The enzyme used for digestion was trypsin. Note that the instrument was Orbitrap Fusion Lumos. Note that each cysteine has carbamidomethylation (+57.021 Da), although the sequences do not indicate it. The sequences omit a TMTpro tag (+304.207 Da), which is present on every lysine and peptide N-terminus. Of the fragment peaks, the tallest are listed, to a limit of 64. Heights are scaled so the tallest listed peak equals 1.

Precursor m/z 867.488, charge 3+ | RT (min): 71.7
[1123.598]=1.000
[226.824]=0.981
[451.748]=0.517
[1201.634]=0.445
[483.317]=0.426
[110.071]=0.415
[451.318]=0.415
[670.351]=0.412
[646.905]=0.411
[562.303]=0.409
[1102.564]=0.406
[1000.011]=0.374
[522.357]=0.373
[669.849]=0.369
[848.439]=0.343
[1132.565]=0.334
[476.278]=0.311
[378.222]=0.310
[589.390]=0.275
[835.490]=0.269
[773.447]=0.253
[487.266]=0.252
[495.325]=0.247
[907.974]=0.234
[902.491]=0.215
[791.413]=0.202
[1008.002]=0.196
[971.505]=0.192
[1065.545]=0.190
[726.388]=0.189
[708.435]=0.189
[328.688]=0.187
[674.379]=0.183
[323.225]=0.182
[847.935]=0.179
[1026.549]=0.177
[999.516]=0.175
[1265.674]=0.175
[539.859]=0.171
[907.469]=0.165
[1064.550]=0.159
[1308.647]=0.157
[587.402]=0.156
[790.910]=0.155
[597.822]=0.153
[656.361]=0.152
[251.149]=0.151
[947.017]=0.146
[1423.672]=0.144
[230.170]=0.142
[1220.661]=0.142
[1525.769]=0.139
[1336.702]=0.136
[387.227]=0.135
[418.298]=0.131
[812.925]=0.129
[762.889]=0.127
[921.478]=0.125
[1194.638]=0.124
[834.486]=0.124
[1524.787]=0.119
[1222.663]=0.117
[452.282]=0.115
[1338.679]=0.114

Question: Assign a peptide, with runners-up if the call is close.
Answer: LKDLVN[Deamidated]QDGGENWAK
Assignment confidence: 98%
Other possibilities: none close

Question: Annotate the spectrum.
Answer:
451.32	y1
522.36	y2
708.44	y3
1308.65	y9
1423.67	y10
418.30	b1
483.32	b3(2+)
539.86	b4(2+)
589.39	b5(2+)
646.91	b6(2+)
947.02	b12(2+)

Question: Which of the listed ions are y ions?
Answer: y1, y2, y3, y9 and y10.

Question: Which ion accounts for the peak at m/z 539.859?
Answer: m/z 539.859 = b4(2+); the first 4 residues (LKDL), charge 2+.

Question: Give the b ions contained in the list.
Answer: b1, b3, b4, b5, b6 and b12.

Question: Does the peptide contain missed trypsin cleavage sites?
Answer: 1; cleavage was missed after K2.